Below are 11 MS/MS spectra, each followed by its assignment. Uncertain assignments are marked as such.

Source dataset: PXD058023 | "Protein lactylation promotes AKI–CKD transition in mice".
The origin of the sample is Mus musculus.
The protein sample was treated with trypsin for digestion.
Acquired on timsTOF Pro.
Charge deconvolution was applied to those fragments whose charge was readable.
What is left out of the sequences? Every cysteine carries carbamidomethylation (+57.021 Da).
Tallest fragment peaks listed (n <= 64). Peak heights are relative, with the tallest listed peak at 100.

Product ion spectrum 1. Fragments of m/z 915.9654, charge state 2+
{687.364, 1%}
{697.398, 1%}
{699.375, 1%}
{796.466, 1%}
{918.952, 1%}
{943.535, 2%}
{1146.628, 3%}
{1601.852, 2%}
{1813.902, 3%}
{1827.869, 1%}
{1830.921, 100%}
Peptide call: NDTK[+86.0368]EDVFVHQTAIK - 0.35; none of these - 0.65
Fragment ions: 697.40 = y6, 796.47 = y7, 943.54 = y8, 1601.85 = y13, 1830.92 = p

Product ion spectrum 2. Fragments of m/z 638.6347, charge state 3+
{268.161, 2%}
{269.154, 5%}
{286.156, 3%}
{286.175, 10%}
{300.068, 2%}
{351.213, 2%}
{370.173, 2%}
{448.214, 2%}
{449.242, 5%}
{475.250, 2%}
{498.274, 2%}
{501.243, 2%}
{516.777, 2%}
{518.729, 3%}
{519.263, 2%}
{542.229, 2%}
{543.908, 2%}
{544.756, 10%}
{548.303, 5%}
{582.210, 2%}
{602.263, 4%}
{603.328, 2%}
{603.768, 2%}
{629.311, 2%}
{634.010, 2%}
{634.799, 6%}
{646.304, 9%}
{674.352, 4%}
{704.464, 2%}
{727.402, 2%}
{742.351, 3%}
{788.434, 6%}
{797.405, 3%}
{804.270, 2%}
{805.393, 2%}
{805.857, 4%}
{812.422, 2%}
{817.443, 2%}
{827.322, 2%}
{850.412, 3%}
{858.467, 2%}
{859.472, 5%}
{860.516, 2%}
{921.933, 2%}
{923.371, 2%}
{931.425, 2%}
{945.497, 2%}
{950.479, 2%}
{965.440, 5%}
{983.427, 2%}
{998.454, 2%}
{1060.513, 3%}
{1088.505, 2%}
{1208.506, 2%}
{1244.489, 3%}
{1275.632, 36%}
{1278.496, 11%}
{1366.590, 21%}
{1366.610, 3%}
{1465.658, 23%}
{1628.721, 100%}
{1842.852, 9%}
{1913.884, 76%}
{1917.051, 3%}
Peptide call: AK[+86.0368]YVYDSAFHPDTGEK - 0.90
Mass error: -1.1 ppm | Backbone bonds with an ion: 8 of 15 | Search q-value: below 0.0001
Fragment ions: 268.16 = b2-H2O, 269.15 = b2-NH3, 286.18 = b2, 448.21 = b7-H2O^2, 449.24 = b3, 501.24 = y9^2, 544.76 = y10^2, 548.30 = b4, 602.26 = y11^2, 634.80 = b10^2, 646.30 = y6, 805.86 = y14-H2O^2, 921.93 = y15^2, 1088.51 = y10, 1366.59 = y12, 1465.66 = y13, 1628.72 = y14, 1842.85 = y15, 1913.88 = p

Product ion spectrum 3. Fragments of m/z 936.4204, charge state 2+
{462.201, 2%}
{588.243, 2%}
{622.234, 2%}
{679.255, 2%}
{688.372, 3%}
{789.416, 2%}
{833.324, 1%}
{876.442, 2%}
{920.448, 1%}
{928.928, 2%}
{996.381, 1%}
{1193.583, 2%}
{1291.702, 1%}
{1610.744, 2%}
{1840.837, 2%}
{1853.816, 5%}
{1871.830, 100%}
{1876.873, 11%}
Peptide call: CTK[+72.0211]CGPGYSTPLEAMK - 0.40; none of these - 0.60
Fragment ions: 462.20 = b3, 622.23 = b4, 679.26 = b5, 688.37 = y6, 789.42 = y7, 833.32 = b7, 876.44 = y8, 996.38 = b8, 1193.58 = y11, 1610.74 = y14, 1871.83 = p

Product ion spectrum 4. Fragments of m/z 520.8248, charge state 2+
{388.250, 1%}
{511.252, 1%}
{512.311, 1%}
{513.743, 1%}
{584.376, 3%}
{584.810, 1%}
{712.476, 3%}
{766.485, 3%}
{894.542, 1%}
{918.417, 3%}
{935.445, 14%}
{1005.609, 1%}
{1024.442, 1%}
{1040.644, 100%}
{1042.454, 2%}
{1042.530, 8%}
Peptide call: K[+72.0211]QKPVLQK - 0.40; none of these - 0.60
Fragment ions: 388.25 = y3, 512.31 = p-NH3^2, 584.38 = y5, 712.48 = y6, 766.49 = b6, 894.54 = b7, 1040.64 = p

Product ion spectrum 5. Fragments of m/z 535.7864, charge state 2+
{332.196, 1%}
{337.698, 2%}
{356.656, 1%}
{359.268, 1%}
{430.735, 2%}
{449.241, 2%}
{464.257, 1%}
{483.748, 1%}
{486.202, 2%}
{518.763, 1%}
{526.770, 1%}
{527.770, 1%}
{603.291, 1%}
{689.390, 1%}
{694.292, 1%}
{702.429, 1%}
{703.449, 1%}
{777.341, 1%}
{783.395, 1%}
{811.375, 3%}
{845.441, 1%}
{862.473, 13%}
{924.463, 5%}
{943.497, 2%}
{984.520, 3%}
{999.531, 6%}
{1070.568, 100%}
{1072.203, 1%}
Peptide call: AHCK[+86.0368]EVIK - 0.90
Mass error: -0.7 ppm | Backbone bonds with an ion: 6 of 7 | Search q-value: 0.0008
Fragment ions: 356.66 = b5^2, 359.27 = y3, 694.29 = b5-H2O, 702.43 = y5, 811.38 = b6, 845.44 = y6-NH3, 862.47 = y6, 924.46 = b7, 999.53 = y7, 1070.57 = p

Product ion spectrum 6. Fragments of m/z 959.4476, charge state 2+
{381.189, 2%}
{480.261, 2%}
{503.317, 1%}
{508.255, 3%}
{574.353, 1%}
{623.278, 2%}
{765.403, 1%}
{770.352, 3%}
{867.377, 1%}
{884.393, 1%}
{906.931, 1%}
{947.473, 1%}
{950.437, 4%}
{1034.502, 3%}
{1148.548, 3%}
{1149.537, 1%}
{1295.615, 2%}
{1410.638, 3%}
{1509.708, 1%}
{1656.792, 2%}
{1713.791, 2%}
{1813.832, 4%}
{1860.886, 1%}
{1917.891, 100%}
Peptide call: GFGFVDFNSEEDAK[+86.0368]AAK - 0.90
Mass error: +0.7 ppm | Backbone bonds with an ion: 11 of 16 | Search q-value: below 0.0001
Fragment ions: 480.26 = a5, 503.32 = y4, 508.26 = b5, 574.35 = y5, 623.28 = b6, 770.35 = b7, 867.38 = b8-NH3, 884.39 = b8, 947.47 = y8, 950.44 = p-H2O^2, 1034.50 = y9, 1148.55 = y10, 1295.62 = y11, 1410.64 = y12, 1509.71 = y13, 1656.79 = y14, 1713.79 = y15, 1860.89 = y16, 1917.89 = p

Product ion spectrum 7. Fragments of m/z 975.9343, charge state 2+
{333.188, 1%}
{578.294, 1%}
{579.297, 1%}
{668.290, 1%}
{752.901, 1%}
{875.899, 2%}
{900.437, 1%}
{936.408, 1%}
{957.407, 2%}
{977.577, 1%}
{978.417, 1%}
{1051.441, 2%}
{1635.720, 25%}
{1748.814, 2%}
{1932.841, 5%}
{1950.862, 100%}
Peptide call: SDLPGSEK[+86.0368]DNEDGSTWK - 0.40; none of these - 0.60
Fragment ions: 333.19 = y2, 578.29 = y5, 668.29 = b7-H2O, 900.44 = b8, 936.41 = y8, 1051.44 = y9, 1635.72 = y14, 1748.81 = y15, 1950.86 = p

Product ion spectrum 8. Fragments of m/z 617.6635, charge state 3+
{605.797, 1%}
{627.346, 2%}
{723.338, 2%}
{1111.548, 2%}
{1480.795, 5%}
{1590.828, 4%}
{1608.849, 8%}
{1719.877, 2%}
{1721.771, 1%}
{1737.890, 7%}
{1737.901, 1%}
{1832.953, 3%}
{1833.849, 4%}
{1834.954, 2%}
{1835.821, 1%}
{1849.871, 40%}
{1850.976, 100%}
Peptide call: IEQSQHLFQIHK[+86.0368]EK - 0.35; none of these - 0.65
Fragment ions: 627.35 = y4, 723.34 = b6, 1111.55 = b9, 1480.80 = y11, 1590.83 = y12-H2O, 1608.85 = y12, 1719.88 = y13-H2O, 1737.89 = y13, 1850.98 = p

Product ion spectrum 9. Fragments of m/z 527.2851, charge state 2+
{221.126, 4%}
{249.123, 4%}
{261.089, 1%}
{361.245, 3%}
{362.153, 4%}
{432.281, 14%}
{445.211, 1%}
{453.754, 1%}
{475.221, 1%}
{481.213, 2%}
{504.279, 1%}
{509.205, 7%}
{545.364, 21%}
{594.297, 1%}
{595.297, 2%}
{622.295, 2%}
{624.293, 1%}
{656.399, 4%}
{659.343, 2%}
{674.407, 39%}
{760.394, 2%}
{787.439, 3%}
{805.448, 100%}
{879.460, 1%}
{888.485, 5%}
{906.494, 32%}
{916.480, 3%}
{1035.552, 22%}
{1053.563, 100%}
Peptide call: FTMELAK[+86.0368]K - 0.90
Mass error: -1.9 ppm | Backbone bonds with an ion: 6 of 7 | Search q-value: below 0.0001
Fragment ions: 221.13 = a2, 249.12 = b2, 261.09 = internal ME, 361.25 = y2, 362.15 = b3-H2O, 432.28 = y3, 445.21 = internal MELA, 453.75 = y7^2, 475.22 = internal TMEL, 481.21 = a4, 509.21 = b4, 545.36 = y4, 594.30 = a5, 622.30 = b5, 656.40 = y5-H2O, 674.41 = y5, 787.44 = y6-H2O, 805.45 = y6, 888.49 = y7-H2O, 906.49 = y7, 1053.56 = p

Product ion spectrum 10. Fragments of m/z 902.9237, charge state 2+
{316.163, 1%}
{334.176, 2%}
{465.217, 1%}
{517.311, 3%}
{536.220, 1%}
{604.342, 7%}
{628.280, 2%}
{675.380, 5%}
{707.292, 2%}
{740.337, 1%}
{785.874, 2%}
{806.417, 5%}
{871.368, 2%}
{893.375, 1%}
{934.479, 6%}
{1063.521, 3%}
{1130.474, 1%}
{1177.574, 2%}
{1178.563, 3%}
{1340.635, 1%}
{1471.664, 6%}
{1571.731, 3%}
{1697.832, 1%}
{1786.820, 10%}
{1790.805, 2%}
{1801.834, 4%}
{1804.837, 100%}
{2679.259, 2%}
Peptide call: FSVMYNEQMASQK[+86.0368]R - 0.90
Mass error: +2.5 ppm | Backbone bonds with an ion: 10 of 13 | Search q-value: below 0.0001
Fragment ions: 316.16 = b3-H2O, 334.18 = b3, 465.22 = b4, 517.31 = y3, 604.34 = y4, 628.28 = b5, 675.38 = y5, 785.87 = y12^2, 806.42 = y6, 871.37 = b7, 934.48 = y7, 1063.52 = y8, 1130.47 = b9, 1177.57 = y9, 1340.64 = y10, 1471.66 = y11, 1804.84 = p

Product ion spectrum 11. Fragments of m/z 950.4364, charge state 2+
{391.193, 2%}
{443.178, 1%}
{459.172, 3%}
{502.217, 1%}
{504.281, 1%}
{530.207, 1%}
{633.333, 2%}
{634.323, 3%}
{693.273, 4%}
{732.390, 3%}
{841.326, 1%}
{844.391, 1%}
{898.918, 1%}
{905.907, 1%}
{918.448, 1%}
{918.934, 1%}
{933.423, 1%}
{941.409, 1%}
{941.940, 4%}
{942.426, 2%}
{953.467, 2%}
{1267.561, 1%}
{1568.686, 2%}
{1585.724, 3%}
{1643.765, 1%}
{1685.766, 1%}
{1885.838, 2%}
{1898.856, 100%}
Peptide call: DVDEAYM[+15.9949]NK[+86.0368]VELESR - 0.40; none of these - 0.60
Fragment ions: 391.19 = y3, 459.17 = b4, 502.22 = a5, 504.28 = y4, 530.21 = b5, 693.27 = b6, 732.39 = y6, 1267.56 = b10, 1685.77 = y13